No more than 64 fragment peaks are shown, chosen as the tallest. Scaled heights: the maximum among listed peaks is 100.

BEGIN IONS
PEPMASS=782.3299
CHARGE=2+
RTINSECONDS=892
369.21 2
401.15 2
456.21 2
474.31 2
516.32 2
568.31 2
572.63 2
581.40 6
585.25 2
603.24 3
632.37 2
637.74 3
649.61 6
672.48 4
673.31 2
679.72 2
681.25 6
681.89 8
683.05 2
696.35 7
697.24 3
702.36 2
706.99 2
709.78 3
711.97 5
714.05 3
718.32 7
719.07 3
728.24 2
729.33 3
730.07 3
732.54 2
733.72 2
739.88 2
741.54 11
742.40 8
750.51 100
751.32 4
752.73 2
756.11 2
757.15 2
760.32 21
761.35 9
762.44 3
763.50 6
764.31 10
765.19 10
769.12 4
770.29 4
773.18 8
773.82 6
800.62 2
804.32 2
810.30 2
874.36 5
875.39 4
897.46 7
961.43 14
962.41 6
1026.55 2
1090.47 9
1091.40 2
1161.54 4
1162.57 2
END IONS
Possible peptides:
1. SDSLAESNPM[Oxidation]M[Oxidation]GHR (prob. 0.99)
PTMs: oxidation on M10 and oxidation on M11
Calculated monoisotopic mass: 1562.6453 Da
Backbone bonds with an ion: 7 of 13
Observed mass: 1562.645 Da
Order not fixed by the main ion series: S1-L4, P9-M10, G12-R14
Ion assignments: 369.21 = y3, 516.32 = y4, 581.40 = y10^2, 603.24 = b6, 760.32 = y6, 761.35 = y6 M+1, 773.18 = p-H2O^2, 874.36 = y7, 961.43 = y8, 962.41 = y8 M+1, 1090.47 = y9, 1091.40 = y9 M+1, 1161.54 = y10, 1162.57 = y10 M+1

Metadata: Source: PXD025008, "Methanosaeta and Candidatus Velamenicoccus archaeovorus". Recorded for this sample: run type: fraction series; organism: Methanosaeta and Candidatus Velamenicoccus archaeovorus (enrichment culture); material: cells; medium: methanogenic medium with limonene as carbon source; extract: 10 000 S pellet (10kS cells); fraction: gel slice 01. Proteins were proteolysed with trypsin. Tandem mass spectra were obtained on LTQ Orbitrap Velos by means of CID fragmentation. Low-resolution MS/MS; allow 0.5 m/z on fragment masses.